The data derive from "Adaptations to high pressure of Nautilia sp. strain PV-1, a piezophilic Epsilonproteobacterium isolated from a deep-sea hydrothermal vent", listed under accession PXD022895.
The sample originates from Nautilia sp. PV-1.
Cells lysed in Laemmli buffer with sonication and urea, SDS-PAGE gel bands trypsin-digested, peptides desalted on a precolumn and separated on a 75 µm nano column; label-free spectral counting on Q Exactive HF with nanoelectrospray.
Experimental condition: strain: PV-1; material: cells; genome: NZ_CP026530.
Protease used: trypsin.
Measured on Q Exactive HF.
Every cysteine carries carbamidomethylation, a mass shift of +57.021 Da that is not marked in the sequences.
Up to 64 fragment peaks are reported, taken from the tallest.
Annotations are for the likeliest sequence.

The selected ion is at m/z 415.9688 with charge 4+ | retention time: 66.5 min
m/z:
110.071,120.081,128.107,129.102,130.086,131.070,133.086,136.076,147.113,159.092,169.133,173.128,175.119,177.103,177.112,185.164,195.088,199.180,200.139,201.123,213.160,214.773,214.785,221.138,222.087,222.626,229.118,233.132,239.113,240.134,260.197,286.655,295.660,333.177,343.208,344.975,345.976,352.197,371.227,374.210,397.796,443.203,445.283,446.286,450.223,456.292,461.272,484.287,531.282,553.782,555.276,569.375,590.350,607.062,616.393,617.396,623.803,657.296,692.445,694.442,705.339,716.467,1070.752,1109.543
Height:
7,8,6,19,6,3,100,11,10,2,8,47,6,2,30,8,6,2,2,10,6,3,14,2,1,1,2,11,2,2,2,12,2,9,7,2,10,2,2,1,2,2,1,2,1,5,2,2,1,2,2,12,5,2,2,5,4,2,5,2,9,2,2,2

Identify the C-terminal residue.
It is lysine (K).

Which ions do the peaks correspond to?
147.113: y1+ | 333.177: y3+ | 461.272: y4+ | 295.660: y5++ | 705.339: y6+ | 1109.543: y10+ | 555.276: y10++ | 623.803: y11++ | 201.123: b2+ | 129.102: y1-H2O+ | 130.086: y1-NH3+ | 222.626: y4-NH3++ | 286.655: y5-H2O++ | 173.128: a2+ | 352.197: internal-LTH | 443.203: internal-THGF | 110.071: immonium H | 120.081: immonium F

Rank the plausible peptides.
#1 SILTHGFTVDEKGEK	firm, 99%

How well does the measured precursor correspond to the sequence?
The theoretical value, m/z 415.9690, yields a relative error of -0.4 ppm.

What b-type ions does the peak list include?
b2.

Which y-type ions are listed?
y1, y3, y4, y5, y6, y10 and y11.